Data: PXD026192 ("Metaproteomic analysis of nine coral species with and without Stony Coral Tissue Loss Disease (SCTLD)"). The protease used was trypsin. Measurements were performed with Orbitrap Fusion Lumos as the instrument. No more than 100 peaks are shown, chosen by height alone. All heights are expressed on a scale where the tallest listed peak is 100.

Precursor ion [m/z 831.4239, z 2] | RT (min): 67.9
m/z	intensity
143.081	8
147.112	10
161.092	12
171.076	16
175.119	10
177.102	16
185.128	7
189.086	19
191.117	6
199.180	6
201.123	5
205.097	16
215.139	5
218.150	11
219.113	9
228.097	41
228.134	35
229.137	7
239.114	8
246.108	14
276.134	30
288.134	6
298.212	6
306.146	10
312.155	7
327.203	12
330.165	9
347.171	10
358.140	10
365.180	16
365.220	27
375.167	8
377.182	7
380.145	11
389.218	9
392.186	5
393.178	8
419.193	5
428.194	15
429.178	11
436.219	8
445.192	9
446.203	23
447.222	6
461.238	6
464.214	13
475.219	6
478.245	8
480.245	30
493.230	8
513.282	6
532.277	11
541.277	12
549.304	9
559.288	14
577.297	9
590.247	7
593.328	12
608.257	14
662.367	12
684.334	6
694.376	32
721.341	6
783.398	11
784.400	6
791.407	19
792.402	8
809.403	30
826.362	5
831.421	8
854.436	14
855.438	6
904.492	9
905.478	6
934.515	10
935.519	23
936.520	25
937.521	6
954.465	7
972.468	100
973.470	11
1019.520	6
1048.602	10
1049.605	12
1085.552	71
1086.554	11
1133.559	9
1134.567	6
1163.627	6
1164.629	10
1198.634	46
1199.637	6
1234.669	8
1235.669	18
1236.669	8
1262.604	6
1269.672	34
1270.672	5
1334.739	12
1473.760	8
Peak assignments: -
Best hit: no peptide assigned